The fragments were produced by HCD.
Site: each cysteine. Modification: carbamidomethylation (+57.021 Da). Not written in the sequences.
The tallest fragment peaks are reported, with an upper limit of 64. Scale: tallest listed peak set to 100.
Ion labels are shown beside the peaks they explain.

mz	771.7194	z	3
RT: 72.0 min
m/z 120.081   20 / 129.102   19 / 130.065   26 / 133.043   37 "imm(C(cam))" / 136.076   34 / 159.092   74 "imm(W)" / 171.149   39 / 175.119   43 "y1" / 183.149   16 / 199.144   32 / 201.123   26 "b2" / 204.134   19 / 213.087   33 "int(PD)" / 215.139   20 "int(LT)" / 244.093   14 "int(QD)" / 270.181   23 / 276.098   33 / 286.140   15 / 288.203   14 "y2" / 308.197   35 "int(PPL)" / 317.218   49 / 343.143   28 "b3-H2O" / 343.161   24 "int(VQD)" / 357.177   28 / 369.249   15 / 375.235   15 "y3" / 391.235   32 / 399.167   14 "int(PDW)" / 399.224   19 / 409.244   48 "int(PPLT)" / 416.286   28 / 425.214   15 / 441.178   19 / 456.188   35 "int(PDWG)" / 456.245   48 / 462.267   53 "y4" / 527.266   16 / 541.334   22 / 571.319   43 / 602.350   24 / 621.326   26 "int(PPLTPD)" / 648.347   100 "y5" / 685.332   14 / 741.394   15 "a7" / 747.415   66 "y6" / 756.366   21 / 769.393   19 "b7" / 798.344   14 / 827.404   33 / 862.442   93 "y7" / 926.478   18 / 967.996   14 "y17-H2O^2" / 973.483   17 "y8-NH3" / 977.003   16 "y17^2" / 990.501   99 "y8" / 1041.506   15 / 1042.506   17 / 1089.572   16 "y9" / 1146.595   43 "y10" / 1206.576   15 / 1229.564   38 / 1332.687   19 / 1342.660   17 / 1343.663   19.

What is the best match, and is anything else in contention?
1. ISCPPLTPDWGVQDVWSSLR: very strong, 99%

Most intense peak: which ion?
The signal at m/z 648.347 corresponds to y5, namely the last 5 residues (WSSLR), charge 1+.

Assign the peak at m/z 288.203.
The peak at m/z 288.203 is assigned to y2, which represents the last 2 residues (LR), charge 1+.

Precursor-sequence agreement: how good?
The error is +4.5 ppm, given a calculated m/z of 771.7159.

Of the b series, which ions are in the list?
b2 and b7.